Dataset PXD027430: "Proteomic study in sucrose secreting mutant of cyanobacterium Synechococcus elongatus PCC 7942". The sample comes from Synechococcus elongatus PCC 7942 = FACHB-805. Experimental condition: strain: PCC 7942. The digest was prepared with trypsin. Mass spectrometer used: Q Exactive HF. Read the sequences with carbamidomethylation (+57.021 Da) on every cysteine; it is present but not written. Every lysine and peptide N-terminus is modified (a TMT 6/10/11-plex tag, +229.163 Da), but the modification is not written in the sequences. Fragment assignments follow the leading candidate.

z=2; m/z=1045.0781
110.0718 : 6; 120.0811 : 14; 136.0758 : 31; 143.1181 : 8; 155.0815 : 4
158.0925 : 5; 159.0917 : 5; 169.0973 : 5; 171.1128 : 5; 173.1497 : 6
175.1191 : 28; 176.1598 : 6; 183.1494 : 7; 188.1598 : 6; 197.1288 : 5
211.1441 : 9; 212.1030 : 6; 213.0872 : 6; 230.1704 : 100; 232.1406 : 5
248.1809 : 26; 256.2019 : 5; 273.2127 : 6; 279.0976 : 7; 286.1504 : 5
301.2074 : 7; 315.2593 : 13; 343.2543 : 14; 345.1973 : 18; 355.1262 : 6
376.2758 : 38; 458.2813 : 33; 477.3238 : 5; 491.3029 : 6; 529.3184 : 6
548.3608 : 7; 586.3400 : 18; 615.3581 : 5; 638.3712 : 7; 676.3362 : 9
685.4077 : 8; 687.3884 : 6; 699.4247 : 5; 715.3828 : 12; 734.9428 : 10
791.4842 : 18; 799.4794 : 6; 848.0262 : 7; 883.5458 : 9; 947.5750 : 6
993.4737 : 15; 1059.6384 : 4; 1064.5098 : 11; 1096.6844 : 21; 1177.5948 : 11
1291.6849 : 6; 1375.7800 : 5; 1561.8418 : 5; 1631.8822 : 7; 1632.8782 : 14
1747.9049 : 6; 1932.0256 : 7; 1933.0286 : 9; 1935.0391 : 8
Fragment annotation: 175.1191 -> y1 | 615.3581 -> y6 | 799.4794 -> y8 | 1096.6844 -> y11 | 1631.8822 -> y16 | 343.2543 -> b1 | 458.2813 -> b2 | 529.3184 -> b3 | 586.3400 -> b4 | 715.3828 -> b5 | 993.4737 -> b7 | 1064.5098 -> b8 | 1177.5948 -> b9 | 158.0925 -> y1-NH3 | 286.1504 -> y2-NH3 | 315.2593 -> a1 | 687.3884 -> a5 | 136.0758 -> imm(Y) | 230.1704 -> intact tag
Interpretation: LDAGEYDALILAAAGLQR, 99%
Mods: only the fixed ones
Molecular formula: C90[13C]4H154N23[15N]O29
Monoisotopic mass: 2088.1418 Da
Mass error: -0.1 ppm
Cleavages seen: 11 of 17
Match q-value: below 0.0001
Order not shown by the fragments: Y6-D7, L11-A12, A13-Q17